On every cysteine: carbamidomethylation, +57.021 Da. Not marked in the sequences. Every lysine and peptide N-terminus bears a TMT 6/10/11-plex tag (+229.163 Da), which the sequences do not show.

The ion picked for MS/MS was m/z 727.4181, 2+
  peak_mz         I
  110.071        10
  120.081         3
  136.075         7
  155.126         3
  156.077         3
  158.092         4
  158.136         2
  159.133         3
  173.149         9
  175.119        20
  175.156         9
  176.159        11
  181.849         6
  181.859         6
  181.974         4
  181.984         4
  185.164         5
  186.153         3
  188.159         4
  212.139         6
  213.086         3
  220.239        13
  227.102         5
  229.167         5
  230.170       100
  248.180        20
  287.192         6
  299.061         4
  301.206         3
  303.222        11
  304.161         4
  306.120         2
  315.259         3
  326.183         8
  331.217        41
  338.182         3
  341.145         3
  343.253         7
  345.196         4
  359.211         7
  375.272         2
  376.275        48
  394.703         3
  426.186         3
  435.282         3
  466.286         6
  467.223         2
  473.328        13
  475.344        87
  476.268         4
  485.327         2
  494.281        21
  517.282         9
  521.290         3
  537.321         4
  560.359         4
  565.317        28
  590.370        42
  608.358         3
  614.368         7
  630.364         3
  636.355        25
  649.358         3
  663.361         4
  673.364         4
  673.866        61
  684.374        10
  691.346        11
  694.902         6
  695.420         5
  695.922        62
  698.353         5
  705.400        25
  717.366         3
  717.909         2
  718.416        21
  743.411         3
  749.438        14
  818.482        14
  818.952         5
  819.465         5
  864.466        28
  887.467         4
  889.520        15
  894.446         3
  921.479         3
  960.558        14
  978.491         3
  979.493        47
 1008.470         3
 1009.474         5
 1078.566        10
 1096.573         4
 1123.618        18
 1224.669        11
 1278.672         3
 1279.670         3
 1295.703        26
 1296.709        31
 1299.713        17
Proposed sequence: TYAALDDVK
Chance of being right: 0.99
Lower-ranked matches: none found
PTMs: only the fixed ones
Chemical formula: C60[13C]8H110N12[15N]2O20
Calculated monoisotopic mass: 1452.8230 Da
Mass error: -0.9 ppm
Matched intensity: 53%
Measured neutral mass: 1452.822 Da
Stretches of unproven order: none
Fragment ions:
136.075: immonium Y
230.170: whole tag
303.222: a1
331.217: b1
376.275: y1
466.286: a2
475.344: y2
476.268: b2-H2O
494.281: b2
537.321: a3
565.317: b3
590.370: y3
608.358: a4
636.355: b4
705.400: y4
718.416: p-H2O++
749.438: b5
818.482: y5
864.466: b6
889.520: y6
960.558: y7
979.493: b7
1078.566: b8
1123.618: y8

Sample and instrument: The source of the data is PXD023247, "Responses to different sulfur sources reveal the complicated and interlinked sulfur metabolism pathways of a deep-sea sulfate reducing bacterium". The analysed material came from Oceanidesulfovibrio marinus. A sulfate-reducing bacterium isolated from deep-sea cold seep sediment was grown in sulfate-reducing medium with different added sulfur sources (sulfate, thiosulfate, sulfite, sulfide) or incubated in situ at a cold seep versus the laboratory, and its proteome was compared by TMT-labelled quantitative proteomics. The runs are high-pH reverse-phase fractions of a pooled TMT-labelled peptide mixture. The sample: run type: fraction series; strain: CS1; material: cells. Digestion: trypsin. Mass spectrometer Q Exactive Plus, fragmentation HCD.